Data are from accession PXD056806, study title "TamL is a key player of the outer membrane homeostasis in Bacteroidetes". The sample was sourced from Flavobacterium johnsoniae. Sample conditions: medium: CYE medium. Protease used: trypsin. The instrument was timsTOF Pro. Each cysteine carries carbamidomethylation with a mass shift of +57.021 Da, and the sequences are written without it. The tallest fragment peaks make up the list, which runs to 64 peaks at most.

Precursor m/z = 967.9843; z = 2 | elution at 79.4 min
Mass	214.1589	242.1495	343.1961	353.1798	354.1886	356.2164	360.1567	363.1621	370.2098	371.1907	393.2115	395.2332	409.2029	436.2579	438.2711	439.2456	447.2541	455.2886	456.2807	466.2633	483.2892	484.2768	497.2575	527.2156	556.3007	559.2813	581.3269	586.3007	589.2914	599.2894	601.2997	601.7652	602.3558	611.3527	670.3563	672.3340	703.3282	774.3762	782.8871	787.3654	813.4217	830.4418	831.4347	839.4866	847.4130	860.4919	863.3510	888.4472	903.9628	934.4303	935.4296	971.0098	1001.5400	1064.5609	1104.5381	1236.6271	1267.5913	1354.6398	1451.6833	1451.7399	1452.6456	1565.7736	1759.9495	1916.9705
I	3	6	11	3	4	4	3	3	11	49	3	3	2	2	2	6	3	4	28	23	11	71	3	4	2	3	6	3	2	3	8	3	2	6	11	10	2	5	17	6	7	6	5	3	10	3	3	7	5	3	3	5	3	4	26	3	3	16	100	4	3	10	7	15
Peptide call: GALELPSYGLFDAGFSYK
Confidence: 0.99
Formula: C92H131N19O27
Theoretical neutral mass: 1933.9462 Da
Mass error: +4.1 ppm
Matched intensity: 72%
Backbone bonds with an ion: 12 of 17
Source protein: TonB-dependent receptor (BKM63_04855, A0A1J7BY14)
Location: 847-864
Taxon: Flavobacterium johnsoniae
Neutral mass: 1933.954 Da
Fragment ions: 214.16 = a3; 242.15 = b3; 343.20 = a4; 353.18 = b4-H2O; 356.22 = int(LEL); 371.19 = b4; 456.28 = a5; 466.26 = b5-H2O; 484.28 = b5; 581.33 = b6; 601.30 = y5; 672.33 = y6; 774.38 = y14-NH3(2+); 782.89 = y14(2+); 787.37 = y7; 813.42 = b8-H2O; 831.43 = b8; 847.41 = y15(2+); 888.45 = b9; 903.96 = y16(2+); 934.43 = y8; 935.43 = y8 M+1; 1001.54 = b10; 1104.54 = y10; 1267.59 = y11; 1354.64 = y12; 1451.68 = y13